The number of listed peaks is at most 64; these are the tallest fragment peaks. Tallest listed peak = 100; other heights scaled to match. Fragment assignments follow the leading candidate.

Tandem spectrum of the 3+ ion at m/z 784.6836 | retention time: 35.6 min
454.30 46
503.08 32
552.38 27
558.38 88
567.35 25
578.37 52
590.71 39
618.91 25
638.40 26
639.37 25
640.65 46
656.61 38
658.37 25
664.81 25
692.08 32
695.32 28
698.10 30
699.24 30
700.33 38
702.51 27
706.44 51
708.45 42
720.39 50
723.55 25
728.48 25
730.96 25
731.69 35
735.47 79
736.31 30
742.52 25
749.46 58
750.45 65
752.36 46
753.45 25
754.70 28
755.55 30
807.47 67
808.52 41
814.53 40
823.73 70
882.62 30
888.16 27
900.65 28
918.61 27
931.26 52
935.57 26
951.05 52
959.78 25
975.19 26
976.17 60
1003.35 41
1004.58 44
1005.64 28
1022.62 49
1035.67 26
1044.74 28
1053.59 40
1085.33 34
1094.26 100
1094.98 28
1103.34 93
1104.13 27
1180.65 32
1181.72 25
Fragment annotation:
578.37,y6
706.44,y7
807.47,y8
935.57,y9
1022.62,y10
735.47,y15++
900.65,y19++
552.38,b6
882.62,b10
823.73,b18++
931.26,b20++
959.78,b21++
1003.35,b22++
1053.59,b23++
1103.34,b24++
1044.74,b23-H2O++
808.52,y8 isotope
Possible identities:
#1 APNTPASGAN[Deamidated]GDGSMSQTQSGSTVK selected as M+1 | tentative
#2 APN[Deamidated]TPASGAN[Deamidated]GDGSMSQTQSGSTVK | speculative
The 1 Da shift has two readings: isotope or deamidation.

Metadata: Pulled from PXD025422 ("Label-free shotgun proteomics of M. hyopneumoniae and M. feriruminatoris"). The study's record names Mesomycoplasma hyopneumoniae 232 and Mycoplasma feriruminatoris. Sample details: strain: 232; material: cells; medium: Hayflick medium without glucose with 0.5% sodium pyruvate; time: 48 h growth. The enzyme used for digestion was trypsin. Spectra from LTQ Orbitrap Velos, fragmentation method CID. Low-resolution MS/MS; allow 0.5 m/z on fragment masses.